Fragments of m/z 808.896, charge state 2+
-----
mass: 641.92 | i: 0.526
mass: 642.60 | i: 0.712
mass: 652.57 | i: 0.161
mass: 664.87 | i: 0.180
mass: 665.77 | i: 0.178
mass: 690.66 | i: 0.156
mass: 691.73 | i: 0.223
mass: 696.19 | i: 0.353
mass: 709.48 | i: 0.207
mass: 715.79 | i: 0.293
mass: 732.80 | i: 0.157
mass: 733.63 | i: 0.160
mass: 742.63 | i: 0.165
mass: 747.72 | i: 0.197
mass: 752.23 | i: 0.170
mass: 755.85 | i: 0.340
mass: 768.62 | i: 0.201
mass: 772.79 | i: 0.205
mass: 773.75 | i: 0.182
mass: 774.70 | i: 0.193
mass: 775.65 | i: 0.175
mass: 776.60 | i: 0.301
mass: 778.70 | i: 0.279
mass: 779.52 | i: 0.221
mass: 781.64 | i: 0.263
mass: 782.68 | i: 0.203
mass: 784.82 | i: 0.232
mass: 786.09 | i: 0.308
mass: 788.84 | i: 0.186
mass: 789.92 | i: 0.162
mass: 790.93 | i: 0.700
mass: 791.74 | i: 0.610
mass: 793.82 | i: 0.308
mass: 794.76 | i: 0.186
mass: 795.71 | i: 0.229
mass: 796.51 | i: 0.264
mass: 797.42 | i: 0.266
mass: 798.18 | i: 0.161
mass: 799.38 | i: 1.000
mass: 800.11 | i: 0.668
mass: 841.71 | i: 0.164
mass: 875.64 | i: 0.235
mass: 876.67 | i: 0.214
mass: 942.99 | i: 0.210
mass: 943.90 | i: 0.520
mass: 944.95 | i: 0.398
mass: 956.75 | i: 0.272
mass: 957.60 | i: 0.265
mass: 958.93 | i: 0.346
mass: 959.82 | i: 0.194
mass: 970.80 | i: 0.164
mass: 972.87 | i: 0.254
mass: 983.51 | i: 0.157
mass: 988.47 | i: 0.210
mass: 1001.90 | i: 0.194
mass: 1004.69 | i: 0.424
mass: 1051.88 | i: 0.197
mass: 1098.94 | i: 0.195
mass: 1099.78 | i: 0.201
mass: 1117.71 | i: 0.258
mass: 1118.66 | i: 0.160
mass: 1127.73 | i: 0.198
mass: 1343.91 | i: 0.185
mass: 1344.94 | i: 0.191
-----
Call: LLSWLEQQEEADR [0.90]
Bonds covered: 6 of 12 | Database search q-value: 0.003 | Protein match: protein-serine/threonine phosphatase (SELMODRAFT_122314, D8SPW3) | Taxon: Selaginella moellendorffii | Neutral mass: 1615.777 Da | Order not fixed by the main ion series: Q7-E9, E10-R13
Identified fragments:
-----
mass: 641.92 | i: 0.526 | ion: ?
mass: 642.60 | i: 0.712 | ion: ?
mass: 652.57 | i: 0.161 | ion: y10(2+)
mass: 664.87 | i: 0.180 | ion: ?
mass: 665.77 | i: 0.178 | ion: ?
mass: 690.66 | i: 0.156 | ion: ?
mass: 691.73 | i: 0.223 | ion: ?
mass: 696.19 | i: 0.353 | ion: y11(2+)
mass: 709.48 | i: 0.207 | ion: ?
mass: 715.79 | i: 0.293 | ion: ?
mass: 732.80 | i: 0.157 | ion: ?
mass: 733.63 | i: 0.160 | ion: ?
mass: 742.63 | i: 0.165 | ion: b6
mass: 747.72 | i: 0.197 | ion: ?
mass: 752.23 | i: 0.170 | ion: ?
mass: 755.85 | i: 0.340 | ion: ?
mass: 768.62 | i: 0.201 | ion: ?
mass: 772.79 | i: 0.205 | ion: ?
mass: 773.75 | i: 0.182 | ion: ?
mass: 774.70 | i: 0.193 | ion: ?
mass: 775.65 | i: 0.175 | ion: ?
mass: 776.60 | i: 0.301 | ion: ?
mass: 778.70 | i: 0.279 | ion: ?
mass: 779.52 | i: 0.221 | ion: ?
mass: 781.64 | i: 0.263 | ion: ?
mass: 782.68 | i: 0.203 | ion: ?
mass: 784.82 | i: 0.232 | ion: ?
mass: 786.09 | i: 0.308 | ion: ?
mass: 788.84 | i: 0.186 | ion: ?
mass: 789.92 | i: 0.162 | ion: ?
mass: 790.93 | i: 0.700 | ion: ?
mass: 791.74 | i: 0.610 | ion: ?
mass: 793.82 | i: 0.308 | ion: ?
mass: 794.76 | i: 0.186 | ion: ?
mass: 795.71 | i: 0.229 | ion: ?
mass: 796.51 | i: 0.264 | ion: ?
mass: 797.42 | i: 0.266 | ion: ?
mass: 798.18 | i: 0.161 | ion: ?
mass: 799.38 | i: 1.000 | ion: ?
mass: 800.11 | i: 0.668 | ion: parent-H2O(2+)
mass: 841.71 | i: 0.164 | ion: ?
mass: 875.64 | i: 0.235 | ion: y7
mass: 876.67 | i: 0.214 | ion: ?
mass: 942.99 | i: 0.210 | ion: ?
mass: 943.90 | i: 0.520 | ion: ?
mass: 944.95 | i: 0.398 | ion: ?
mass: 956.75 | i: 0.272 | ion: ?
mass: 957.60 | i: 0.265 | ion: ?
mass: 958.93 | i: 0.346 | ion: ?
mass: 959.82 | i: 0.194 | ion: ?
mass: 970.80 | i: 0.164 | ion: ?
mass: 972.87 | i: 0.254 | ion: ?
mass: 983.51 | i: 0.157 | ion: ?
mass: 988.47 | i: 0.210 | ion: ?
mass: 1001.90 | i: 0.194 | ion: ?
mass: 1004.69 | i: 0.424 | ion: y8
mass: 1051.88 | i: 0.197 | ion: ?
mass: 1098.94 | i: 0.195 | ion: ?
mass: 1099.78 | i: 0.201 | ion: ?
mass: 1117.71 | i: 0.258 | ion: y9
mass: 1118.66 | i: 0.160 | ion: y9 iso1
mass: 1127.73 | i: 0.198 | ion: b9
mass: 1343.91 | i: 0.185 | ion: ?
mass: 1344.94 | i: 0.191 | ion: ?
-----

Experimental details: Sample source (organism): Selaginella moellendorffii. Sample details: run type: fraction series; material: green tissue; extract: native protein extract, size exclusion chromatography; fraction: SEC fraction 26. Digested with trypsin. Mass spectrometer: Orbitrap Fusion Lumos. The fragment scans are low resolution (about ±0.5 m/z).